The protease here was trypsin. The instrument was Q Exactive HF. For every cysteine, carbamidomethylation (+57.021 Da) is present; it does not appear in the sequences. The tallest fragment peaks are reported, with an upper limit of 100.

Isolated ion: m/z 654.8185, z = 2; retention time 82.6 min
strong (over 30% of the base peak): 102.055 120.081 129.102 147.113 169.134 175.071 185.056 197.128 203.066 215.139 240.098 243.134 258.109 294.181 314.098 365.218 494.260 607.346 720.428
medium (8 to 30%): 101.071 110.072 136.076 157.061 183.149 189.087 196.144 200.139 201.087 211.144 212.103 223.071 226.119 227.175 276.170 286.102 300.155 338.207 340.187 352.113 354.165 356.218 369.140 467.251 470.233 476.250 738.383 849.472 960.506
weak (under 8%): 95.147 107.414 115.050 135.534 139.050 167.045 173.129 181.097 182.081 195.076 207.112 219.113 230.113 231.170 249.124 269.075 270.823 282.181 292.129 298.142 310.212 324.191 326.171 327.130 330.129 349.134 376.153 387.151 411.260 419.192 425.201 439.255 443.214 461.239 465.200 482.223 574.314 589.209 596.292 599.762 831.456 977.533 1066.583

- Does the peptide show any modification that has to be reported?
  No, nothing to report.

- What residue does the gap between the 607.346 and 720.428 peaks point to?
  The spacing comes out at 113.082. That corresponds to leucine or isoleucine (L/I), residue mass 113.084.

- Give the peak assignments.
  m/z 147.113: y1 +K
m/z 294.181: y2 +F
m/z 365.218: y3 +A
m/z 494.260: y4 +E
m/z 607.346: y5 +L
m/z 720.428: y6 +L
m/z 849.472: y7 +E
m/z 977.533: y8 +Q
m/z 203.066: b2 +DS
m/z 589.209: b5 +EQE
m/z 129.102: y1-18
m/z 276.170: y2-18
m/z 476.250: y4-18
m/z 831.456: y7-18
m/z 960.506: y8-17
m/z 185.056: b2-18
m/z 314.098: b3-18
m/z 175.071: a2
m/z 338.207: int. ELL-18
m/z 356.218: int. ELL
m/z 369.140: int. EQE-18
m/z 387.151: int. EQE
m/z 461.239: int. LEAF
m/z 101.071: Imm-Q
m/z 102.055: Imm-E
m/z 120.081: Imm-F

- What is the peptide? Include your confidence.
  DSEQELLEAFK - 0.99

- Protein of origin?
  Calmodulin (CMD1, P06787), residues 81 to 91.

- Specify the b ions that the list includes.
  b2 and b5.

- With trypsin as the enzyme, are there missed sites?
  The peptide contains none.